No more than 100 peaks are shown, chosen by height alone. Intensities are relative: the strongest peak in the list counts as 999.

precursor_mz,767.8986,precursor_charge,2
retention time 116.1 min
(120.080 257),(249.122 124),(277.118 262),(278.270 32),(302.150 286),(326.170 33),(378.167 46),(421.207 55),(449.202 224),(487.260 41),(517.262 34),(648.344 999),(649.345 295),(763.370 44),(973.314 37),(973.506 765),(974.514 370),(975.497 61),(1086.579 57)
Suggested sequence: ATFEIPLDPYVNR - 90%
Elemental formula: C71H107N17O21; Calculated mass: 1533.7827 Da; Mass error: -0.1 ppm; Share of listed intensity explained: 95%; Bonds covered: 4 of 12; Residues the ladder does not order: A1-E4, P6-L7, P9-R13
Fragment ions: 120.080: Imm-F, 249.122: int(TF), 277.118: int(FE), 302.150: b3-H2O, 326.170: int(PLD), 378.167: int(TFE), 421.207: a4, 449.202: b4, 487.260: y8++, 648.344: y5, 649.345: y5 isotope, 763.370: y6, 973.506: y8, 974.514: y8 isotope

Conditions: Organism: Chlamydomonas reinhardtii. The proteins were cleaved with trypsin. Measurements were performed with Orbitrap Fusion as the instrument.